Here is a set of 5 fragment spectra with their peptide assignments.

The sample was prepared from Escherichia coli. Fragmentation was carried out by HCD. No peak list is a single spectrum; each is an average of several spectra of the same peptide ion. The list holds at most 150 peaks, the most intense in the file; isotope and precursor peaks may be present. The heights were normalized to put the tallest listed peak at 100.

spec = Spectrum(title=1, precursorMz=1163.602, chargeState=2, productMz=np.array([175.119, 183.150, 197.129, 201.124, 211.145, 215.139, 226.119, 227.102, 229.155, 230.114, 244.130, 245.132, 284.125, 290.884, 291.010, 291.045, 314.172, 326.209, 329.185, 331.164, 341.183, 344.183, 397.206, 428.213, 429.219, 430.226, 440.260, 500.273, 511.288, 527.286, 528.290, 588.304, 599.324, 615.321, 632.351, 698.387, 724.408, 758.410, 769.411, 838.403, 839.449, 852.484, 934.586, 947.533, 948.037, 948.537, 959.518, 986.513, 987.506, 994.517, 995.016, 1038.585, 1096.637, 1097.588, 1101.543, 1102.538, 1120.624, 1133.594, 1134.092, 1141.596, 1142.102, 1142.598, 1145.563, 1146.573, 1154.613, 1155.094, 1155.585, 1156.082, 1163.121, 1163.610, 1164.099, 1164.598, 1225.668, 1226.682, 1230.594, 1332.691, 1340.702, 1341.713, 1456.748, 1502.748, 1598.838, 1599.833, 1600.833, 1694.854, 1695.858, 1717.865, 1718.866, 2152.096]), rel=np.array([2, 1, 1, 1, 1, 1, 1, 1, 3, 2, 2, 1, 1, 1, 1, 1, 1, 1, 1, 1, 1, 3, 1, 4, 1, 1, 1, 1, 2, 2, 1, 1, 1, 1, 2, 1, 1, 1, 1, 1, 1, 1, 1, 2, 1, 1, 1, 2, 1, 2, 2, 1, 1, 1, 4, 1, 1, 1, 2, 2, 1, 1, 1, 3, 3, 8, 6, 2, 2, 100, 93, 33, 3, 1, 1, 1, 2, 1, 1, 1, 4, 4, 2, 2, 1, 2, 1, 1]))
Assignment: SIQAAMLRDDEILTHPVFNR - fairly high, 90%
Marked peaks: y1 (175.119), b2 (201.124), b3 (329.185), y5-NH3 (615.321), y5 (632.351), y6 (769.411), b9 (986.513), b9 iso1 (987.506), y9 (1096.637), b10 (1101.543), b10 iso1 (1102.538), prec-H2O++ (1154.613), prec-NH3++ (1155.094), prec-NH3++ iso1 (1155.585), prec-NH3++ iso2 (1156.082), prec++ (1163.610), prec++ iso1 (1164.099), prec++ iso2 (1164.598), y10 (1225.668), y10 iso1 (1226.682), b11 (1230.594), y11 (1340.702), y11 iso1 (1341.713), b13 (1456.748), b15 (1694.854), b15 iso1 (1695.858), b19 (2152.096)

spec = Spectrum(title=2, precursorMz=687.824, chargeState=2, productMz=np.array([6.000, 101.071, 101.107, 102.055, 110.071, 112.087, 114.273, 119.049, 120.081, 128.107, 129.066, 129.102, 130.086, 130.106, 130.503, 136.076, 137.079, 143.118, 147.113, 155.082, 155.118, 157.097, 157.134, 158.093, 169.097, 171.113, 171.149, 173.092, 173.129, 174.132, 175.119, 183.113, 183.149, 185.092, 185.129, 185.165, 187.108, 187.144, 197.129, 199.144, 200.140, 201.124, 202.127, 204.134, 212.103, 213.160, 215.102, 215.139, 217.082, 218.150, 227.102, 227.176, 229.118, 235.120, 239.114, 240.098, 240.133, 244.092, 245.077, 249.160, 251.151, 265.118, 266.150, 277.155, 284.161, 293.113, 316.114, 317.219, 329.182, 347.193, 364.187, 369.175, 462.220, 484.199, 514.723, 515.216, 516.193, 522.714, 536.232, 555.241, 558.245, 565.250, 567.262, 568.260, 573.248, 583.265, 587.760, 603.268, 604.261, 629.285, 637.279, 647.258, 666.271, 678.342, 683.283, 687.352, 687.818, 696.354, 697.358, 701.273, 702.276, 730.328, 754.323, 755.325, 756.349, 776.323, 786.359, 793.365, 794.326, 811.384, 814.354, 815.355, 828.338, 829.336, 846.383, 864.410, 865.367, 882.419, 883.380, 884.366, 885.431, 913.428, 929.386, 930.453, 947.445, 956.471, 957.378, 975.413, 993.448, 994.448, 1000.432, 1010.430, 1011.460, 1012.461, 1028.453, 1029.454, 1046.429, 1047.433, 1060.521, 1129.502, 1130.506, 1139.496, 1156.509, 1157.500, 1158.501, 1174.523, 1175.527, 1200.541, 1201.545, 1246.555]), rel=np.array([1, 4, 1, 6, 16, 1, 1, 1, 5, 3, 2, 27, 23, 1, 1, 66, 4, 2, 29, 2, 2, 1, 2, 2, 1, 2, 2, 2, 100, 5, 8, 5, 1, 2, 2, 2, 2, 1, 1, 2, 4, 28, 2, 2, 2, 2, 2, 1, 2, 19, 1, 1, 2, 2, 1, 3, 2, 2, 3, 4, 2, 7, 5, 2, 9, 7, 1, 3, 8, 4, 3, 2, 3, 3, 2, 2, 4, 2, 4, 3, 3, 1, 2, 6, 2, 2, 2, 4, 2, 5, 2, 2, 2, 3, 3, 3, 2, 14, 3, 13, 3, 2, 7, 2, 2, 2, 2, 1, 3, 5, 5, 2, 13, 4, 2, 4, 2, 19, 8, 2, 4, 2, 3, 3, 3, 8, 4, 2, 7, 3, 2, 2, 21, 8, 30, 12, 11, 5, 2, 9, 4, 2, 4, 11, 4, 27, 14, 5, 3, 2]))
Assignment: SLYEADLVDEAK + a sodium ion in place of a proton (+21.982 Da) (site open) - high, 99%
Marked peaks: immonium K (101.107), immonium E (102.055), y1-H2O (129.102), y1-NH3 (130.086), y1-H2O iso1 (130.106), immonium Y (136.076), immonium Y iso1 (137.079), y1 (147.113), a2 (173.129), a2 iso1 (174.132), b2-H2O (183.113), LV-CO internal (185.165), VD-CO internal (187.108), y2-H2O (200.140), b2 (201.124), b2 iso1 (202.127), LV internal (213.160), VD internal (215.102), DE-CO internal (217.082), y2 (218.150), DE internal (245.077), LY-CO internal (249.160), YE-CO internal (265.118), LY internal (277.155), YE internal (293.113), DEA internal (316.114), y3-H2O (329.182), y3 (347.193), b3 (364.187), y4 (462.220), prec++ (687.818), b6 (701.273), b6 iso1 (702.276), a7 (786.359), y7-H2O (793.365), y7 (811.384), b7 (814.354), b7 iso1 (815.355), y8-H2O (864.410), y8 (882.419), a8 (885.431), b8 (913.428), y9-H2O (993.448), y9-H2O iso1 (994.448), y9 (1011.460), y9 iso1 (1012.461), b9 (1028.453), b9 iso1 (1029.454), a10 (1129.502), a10 iso1 (1130.506), b10-H2O (1139.496), y10-H2O (1156.509), b10 (1157.500), b10 iso1 (1158.501), y10 (1174.523), y10 iso1 (1175.527)

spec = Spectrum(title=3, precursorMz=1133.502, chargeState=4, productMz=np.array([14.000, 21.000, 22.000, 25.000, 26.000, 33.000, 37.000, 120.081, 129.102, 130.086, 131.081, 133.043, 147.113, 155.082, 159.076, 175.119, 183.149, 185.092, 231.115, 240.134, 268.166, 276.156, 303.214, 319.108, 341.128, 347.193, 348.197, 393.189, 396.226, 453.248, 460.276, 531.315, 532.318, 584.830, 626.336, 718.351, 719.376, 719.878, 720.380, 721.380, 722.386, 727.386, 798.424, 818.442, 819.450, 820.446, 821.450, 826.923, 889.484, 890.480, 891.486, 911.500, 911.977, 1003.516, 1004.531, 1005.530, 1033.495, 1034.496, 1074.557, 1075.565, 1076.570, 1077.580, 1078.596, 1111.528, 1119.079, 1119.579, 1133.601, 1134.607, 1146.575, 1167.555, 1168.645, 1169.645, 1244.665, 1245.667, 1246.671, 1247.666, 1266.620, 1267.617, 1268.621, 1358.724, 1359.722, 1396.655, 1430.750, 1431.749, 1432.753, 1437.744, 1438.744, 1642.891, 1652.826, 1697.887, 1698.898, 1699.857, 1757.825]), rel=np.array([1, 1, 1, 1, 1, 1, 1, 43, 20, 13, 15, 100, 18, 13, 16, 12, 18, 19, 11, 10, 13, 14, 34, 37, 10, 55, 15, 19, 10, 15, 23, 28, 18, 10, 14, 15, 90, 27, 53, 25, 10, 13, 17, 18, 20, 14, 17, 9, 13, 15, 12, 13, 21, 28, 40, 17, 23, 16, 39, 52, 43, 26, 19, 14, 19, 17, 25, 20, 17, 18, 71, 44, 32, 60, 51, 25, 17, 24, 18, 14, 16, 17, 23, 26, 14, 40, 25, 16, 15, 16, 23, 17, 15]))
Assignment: SAC(+57.02)PTC(+57.02)GSC(+57.02)SGMFTANSMNC(+57.02)LTEALGLSQPGN(+0.98)GSLLATHADRK - fairly high, 90%
Marked peaks: immonium F (120.081), y1-H2O (129.102), y1-NH3 (130.086), a2 (131.081), immonium C(cam) (133.043), y1 (147.113), b2 (159.076), y2 (303.214), b3 (319.108), y11++ (584.830), y5 (626.336), y14++ (719.376), y14++ iso1 (719.878), y6 (727.386), y7 (798.424), y16++ (826.923), y8 (911.500), y18++ (911.977), y22++ (1119.079), y22++ iso1 (1119.579), y11 (1168.645), y11 iso1 (1169.645), y14 (1437.744), y14 iso1 (1438.744), y16 (1652.826)

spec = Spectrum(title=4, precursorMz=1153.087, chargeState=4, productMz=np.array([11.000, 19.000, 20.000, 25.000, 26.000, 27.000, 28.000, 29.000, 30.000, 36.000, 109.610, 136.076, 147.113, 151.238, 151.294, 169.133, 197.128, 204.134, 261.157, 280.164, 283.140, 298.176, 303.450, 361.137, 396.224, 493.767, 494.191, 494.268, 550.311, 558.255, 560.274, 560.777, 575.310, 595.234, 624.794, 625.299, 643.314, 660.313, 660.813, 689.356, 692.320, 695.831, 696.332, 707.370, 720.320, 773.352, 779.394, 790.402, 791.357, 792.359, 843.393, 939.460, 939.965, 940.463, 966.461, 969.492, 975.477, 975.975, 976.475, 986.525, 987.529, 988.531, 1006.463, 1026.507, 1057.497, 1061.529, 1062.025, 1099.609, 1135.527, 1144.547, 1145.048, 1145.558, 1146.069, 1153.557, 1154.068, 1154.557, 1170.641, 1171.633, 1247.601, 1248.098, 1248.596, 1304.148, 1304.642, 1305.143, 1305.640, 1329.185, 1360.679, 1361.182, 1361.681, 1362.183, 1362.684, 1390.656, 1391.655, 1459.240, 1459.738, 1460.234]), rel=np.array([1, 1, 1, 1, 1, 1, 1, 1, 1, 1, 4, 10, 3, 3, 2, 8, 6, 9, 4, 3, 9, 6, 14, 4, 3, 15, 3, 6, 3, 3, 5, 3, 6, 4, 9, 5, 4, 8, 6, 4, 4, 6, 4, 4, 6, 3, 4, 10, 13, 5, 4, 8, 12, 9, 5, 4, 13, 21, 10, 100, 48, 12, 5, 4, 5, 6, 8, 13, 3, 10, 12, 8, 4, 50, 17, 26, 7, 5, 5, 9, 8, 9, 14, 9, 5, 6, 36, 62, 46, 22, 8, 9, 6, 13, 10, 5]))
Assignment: RQVSGDEAYLEAAPLAELHAPAGM(+15.99)ILPVTSGDYAIPVTNGSGAVGK - fairly high, 90%
Marked peaks: immonium Y (136.076), y1 (147.113), PV-CO internal (169.133), PV internal (197.128), y2 (204.134), PVT-H2O internal (280.164), PVT internal (298.176), TSGD internal (361.137), y11++ (493.767), y11++ iso1 (494.268), y12++ (550.311), b10++ (560.274), b10++ iso1 (560.777), y7 (575.310), b11++ (624.794), b11++ iso1 (625.299), b6 (643.314), b12++ (660.313), b12++ iso1 (660.813), y8 (689.356), b13++ (695.831), b13++ iso1 (696.332), y9 (790.402), b8 (843.393), y11-NH3 (969.492), y11 (986.525), y11 iso1 (987.529), y11 iso2 (988.531), b9 (1006.463), b20++ (1061.529), b20++ iso1 (1062.025), y12 (1099.609), y13 (1170.641), y13 iso1 (1171.633), b24++ (1247.601), b24++ iso1 (1248.098), b24++ iso2 (1248.596), b25++ (1304.148), b25++ iso1 (1304.642), b25++ iso2 (1305.143), b25++ iso3 (1305.640), b26++ (1360.679), b26++ iso1 (1361.182), b26++ iso2 (1361.681), b26++ iso3 (1362.183), b13 (1390.656), b13 iso1 (1391.655)

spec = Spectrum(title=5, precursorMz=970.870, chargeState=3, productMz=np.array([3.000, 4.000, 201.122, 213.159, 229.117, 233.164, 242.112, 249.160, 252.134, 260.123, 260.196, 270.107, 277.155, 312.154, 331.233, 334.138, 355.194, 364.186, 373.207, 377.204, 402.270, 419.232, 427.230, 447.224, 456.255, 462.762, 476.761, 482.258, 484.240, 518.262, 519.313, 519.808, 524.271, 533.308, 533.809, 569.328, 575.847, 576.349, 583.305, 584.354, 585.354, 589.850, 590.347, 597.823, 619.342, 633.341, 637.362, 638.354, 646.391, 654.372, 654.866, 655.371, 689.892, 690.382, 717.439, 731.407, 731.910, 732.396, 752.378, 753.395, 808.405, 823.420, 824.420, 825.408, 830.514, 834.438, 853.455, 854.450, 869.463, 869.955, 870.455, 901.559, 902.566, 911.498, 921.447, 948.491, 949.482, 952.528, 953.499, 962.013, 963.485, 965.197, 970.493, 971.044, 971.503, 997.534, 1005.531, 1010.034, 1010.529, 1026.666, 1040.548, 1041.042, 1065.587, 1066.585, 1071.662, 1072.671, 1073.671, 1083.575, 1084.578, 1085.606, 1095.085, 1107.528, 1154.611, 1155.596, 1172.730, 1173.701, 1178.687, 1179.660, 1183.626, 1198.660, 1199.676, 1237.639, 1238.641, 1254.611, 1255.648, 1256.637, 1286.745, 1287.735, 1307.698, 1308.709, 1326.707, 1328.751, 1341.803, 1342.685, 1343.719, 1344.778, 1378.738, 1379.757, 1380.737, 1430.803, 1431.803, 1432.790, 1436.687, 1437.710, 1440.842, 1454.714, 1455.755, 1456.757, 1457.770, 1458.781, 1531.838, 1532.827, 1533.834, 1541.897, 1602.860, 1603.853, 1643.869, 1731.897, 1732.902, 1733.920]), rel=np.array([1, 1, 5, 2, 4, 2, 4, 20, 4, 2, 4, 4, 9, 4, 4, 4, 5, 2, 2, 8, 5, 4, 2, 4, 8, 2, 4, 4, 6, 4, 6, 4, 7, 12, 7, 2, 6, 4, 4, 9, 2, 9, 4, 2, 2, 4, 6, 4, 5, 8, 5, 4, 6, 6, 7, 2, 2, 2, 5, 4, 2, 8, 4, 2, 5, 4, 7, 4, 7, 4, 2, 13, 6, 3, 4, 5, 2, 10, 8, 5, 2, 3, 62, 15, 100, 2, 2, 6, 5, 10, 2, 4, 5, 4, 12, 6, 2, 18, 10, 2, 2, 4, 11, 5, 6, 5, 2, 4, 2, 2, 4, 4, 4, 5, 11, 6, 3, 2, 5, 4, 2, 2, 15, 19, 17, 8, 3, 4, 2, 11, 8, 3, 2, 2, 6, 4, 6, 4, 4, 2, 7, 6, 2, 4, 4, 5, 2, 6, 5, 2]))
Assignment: RGEIKPGDVLIEATSGN(+0.98)TGIALAMIAALK - high, 99%
Marked peaks: ATS-H2O internal (242.112), ATS internal (260.123), y2 (260.196), PGD internal (270.107), y3 (331.233), y4 (402.270), b8++ (427.230), b4 (456.255), b9++ (476.761), PGDVL internal (482.258), b10++ (533.308), b10++ iso1 (533.809), b5 (584.354), b5 iso1 (585.354), b11++ (589.850), b11++ iso1 (590.347), y6 (646.391), b12++ (654.372), b12++ iso1 (654.866), b12++ iso2 (655.371), b13++ (689.892), b13++ iso1 (690.382), y7 (717.439), b14-H2O++ (731.407), b14-NH3++ (731.910), y8 (830.514), b8 (853.455), b8 iso1 (854.450), y9 (901.559), y9 iso1 (902.566), b18-H2O++ (911.498), b9 (952.528), prec-NH3+++ (965.197), b20++ (1005.531), b21++ (1041.042), b10 (1065.587), b10 iso1 (1066.585), y11 (1071.662), y11 iso1 (1072.671), y11 iso2 (1073.671), y24-NH3++ (1155.596), y12 (1172.730), b11 (1178.687), b24++ (1198.660), b12 (1307.698), b12 iso1 (1308.709), y14-H2O (1326.707), y14 (1344.778), b13 (1378.738), b13 iso1 (1379.757), y17 (1603.853)